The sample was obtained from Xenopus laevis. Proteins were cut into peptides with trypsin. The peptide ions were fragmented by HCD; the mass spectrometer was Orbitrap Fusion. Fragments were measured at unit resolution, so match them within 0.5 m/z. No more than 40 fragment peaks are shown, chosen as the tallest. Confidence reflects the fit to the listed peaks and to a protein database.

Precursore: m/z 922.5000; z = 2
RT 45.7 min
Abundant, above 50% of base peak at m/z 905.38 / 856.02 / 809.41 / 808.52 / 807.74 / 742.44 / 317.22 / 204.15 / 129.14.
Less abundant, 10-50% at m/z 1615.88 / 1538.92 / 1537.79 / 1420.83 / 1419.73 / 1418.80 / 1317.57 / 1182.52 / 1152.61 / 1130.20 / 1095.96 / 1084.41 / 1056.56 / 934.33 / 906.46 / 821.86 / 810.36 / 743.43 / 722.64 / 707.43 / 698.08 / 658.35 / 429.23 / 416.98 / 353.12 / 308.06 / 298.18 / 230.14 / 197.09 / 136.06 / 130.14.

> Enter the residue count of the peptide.
The peptide has 17 residues.

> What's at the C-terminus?
Lysine, i.e. K.

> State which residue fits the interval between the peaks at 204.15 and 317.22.
The peaks are 113.07 apart, matching leucine or isoleucine (L/I) with residue mass 113.08.

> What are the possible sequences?
1) TKPVTFDQANPSQILGK, high

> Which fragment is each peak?
129.14 [y1-H2O] | 204.15 [y2] | 230.14 [b2] | 317.22 [y3] | 429.23 [y8++] | 742.44 [y7] | 743.43 [y7 isotope] | 1152.61 [y11-H2O] | 1317.57 [y12] | 1418.80 [y13]

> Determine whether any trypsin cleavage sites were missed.
None were missed.

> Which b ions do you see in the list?
b2.

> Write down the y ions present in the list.
y2, y3, y7, y8, y12 and y13.